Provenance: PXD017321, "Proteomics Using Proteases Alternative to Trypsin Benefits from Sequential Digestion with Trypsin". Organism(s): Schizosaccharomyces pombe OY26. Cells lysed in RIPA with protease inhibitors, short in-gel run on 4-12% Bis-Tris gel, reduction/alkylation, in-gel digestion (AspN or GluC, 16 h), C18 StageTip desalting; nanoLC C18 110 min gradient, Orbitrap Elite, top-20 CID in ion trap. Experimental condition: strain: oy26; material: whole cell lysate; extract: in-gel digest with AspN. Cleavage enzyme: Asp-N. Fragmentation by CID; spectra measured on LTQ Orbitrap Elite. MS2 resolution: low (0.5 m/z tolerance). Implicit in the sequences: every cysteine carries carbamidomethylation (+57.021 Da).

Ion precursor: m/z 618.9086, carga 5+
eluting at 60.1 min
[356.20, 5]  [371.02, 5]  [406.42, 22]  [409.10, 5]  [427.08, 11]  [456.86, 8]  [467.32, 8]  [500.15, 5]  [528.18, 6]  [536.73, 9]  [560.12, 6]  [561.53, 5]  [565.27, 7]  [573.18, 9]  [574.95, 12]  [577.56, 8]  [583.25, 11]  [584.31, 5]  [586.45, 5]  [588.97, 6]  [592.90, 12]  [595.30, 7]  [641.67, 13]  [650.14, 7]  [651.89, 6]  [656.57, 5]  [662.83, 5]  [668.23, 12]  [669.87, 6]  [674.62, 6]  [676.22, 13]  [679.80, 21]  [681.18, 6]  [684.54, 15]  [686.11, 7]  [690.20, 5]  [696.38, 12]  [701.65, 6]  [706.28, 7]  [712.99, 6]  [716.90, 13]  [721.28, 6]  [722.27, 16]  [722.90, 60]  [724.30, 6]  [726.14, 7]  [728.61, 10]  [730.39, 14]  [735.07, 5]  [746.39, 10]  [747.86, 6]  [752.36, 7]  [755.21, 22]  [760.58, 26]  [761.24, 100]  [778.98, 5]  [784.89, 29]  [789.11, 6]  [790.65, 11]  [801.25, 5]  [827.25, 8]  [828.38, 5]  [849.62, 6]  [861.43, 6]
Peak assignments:
356.20 → y_3
406.42 → y_7++
592.90 → y_10++
827.25 → b_20+++
722.27 → b_6 or y_6-H2O
790.65 → y_19+++ or y_13++
Peptide call: DHLERAYRREAIPLWEEDAKQQAEH
Estimated probability: 99%
Also possible: none in contention
Elemental formula: C134H204N42O43
Precursor error: -0.0 ppm
Bond coverage: 4 of 24
Neutral mass: 3089.507 Da
Order not shown by the fragments: D1-W15, E16-D18, A19-K20, A23-H25